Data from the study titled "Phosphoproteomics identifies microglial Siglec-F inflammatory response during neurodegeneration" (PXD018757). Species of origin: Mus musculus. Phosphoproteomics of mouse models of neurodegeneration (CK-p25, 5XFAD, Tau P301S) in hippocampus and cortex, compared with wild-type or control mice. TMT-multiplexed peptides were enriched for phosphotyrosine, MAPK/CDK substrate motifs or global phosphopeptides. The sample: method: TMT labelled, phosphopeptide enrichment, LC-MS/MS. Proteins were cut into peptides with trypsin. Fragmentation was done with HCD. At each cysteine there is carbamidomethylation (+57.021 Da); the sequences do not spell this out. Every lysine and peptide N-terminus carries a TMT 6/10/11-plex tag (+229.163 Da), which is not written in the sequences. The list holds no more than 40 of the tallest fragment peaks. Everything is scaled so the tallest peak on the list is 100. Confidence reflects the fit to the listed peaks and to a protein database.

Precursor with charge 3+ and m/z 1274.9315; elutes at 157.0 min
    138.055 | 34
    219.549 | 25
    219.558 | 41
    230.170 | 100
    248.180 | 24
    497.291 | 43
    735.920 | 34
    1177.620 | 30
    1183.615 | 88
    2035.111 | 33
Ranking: no reliable match